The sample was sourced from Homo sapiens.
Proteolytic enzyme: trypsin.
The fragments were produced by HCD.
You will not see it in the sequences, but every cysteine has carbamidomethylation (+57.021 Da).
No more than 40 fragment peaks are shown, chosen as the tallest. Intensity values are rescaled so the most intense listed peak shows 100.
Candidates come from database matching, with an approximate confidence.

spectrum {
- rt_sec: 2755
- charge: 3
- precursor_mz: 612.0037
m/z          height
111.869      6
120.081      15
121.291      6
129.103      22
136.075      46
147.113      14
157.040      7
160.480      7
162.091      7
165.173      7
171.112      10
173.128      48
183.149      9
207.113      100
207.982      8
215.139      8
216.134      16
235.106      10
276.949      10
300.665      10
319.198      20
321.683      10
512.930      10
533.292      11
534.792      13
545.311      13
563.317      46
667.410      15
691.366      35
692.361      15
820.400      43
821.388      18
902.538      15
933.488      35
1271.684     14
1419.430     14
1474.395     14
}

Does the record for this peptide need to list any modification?
No modification to report.

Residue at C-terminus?
Lysine, written K.

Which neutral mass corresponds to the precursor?
1832.989 Da, found by subtracting 1.00728 from the m/z and multiplying the difference by 3.

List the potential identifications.
SFSKLPIQLESAVDTAK (prob. 99%)

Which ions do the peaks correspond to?
120.081 = imm. F; 129.103 = y_1-H2O; 147.113 = y_1; 171.112 = internal AV; 207.113 = a_2; 216.134 = internal SK; 235.106 = b_2; 319.198 = y_3; 321.683 = b_6-H2O++; 533.292 = y_5; 545.311 = b_5-H2O; 563.317 = b_5; 691.366 = y_7; 820.400 = y_8; 933.488 = y_9; 1271.684 = y_12